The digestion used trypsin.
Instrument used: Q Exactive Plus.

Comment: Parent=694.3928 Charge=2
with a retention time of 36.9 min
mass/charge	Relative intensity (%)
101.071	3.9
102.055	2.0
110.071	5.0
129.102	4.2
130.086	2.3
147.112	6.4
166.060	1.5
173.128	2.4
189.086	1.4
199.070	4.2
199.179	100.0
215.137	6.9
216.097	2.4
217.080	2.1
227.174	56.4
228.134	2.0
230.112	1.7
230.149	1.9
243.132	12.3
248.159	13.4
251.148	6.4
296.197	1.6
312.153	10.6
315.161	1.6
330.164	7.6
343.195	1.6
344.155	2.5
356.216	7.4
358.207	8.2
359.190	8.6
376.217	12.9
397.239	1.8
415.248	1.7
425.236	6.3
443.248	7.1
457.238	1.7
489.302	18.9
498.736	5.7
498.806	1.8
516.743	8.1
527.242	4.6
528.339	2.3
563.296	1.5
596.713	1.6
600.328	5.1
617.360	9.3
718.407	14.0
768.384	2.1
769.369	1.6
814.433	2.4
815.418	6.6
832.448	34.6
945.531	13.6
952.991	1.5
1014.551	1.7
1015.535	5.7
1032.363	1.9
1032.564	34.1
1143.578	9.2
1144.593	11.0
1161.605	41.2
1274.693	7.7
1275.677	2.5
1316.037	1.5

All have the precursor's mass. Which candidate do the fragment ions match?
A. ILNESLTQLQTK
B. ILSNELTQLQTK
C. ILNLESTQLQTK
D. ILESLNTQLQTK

Best fit: D
Compare the matched b and y ions: 9 for A, 9 for B, 9 for C and 14 for D.

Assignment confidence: confident, 99%
Annotated peaks: 101.07 imm Q, 102.06 imm E, 129.10 y1-H2O, 130.09 y1-NH3, 147.11 y1, 189.09 ES-CO internal, 199.07 ES-H2O internal, 199.18 a2, 215.14 LE-CO internal, 216.10 NT internal, 217.08 ES internal, 227.17 b2, 228.13 LN internal, 230.11 TQ internal, 230.15 y2-H2O, 243.13 LE internal, 248.16 y2, 312.15 LES-H2O internal, 330.16 LES internal, 343.20 TQL internal, 344.16 NTQ internal, 356.22 b3, 358.21 y3-H2O, 359.19 y3-NH3, 376.22 y3, 425.24 b4-H2O, 443.25 b4, 457.24 LNTQ internal, 489.30 y4, 600.33 y5-NH3, 617.36 y5, 718.41 y6, 814.43 y7-H2O, 815.42 y7-NH3, 832.45 y7, 945.53 y8, 1014.55 y9-H2O, 1015.54 y9-NH3, 1032.56 y9, 1161.61 y10, 1274.69 y11